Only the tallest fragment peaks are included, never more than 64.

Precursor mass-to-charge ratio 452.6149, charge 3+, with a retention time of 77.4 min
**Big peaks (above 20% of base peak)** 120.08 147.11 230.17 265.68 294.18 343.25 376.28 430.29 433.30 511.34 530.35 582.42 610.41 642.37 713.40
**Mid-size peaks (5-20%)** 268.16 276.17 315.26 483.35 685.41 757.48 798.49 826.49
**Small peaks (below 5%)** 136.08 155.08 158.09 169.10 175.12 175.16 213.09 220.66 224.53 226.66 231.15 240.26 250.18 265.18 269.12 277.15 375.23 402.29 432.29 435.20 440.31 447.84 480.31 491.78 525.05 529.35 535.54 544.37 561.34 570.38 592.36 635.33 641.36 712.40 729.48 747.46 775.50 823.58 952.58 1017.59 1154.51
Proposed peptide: [TMT6plex]-LSPDAIPGK[TMT6plex]
ID confidence: 99%
Also possible: n/a
Modified residues: a TMT 6/10/11-plex tag on the N-terminus and a TMT 6/10/11-plex tag on K9
Theoretical neutral mass: 1354.8226 Da
Matched intensity: 62%
Backbone bonds with an ion: 7 of 8
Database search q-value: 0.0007
From protein: Fatty acid synthase (FASN, A0ABI7YDG3)
Organism: Felis catus
Order not shown by the fragments: P3-D4
Identified fragments: 376.28 y1; 433.30 y2; 530.35 y3; 265.68 y3++; 343.25 b1; 430.29 b2; 642.37 b4; 713.40 b5; 826.49 b6; 315.26 a1; 402.29 a2; 685.41 a5; 798.49 a6; 155.08 internal PG; 213.09 internal PD; 268.16 internal IPG; 230.17 whole tag

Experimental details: The sample originates from Felis catus. Sample conditions: material: kidney medulla. Digest: trypsin. Analysis was carried out on Orbitrap Fusion Lumos.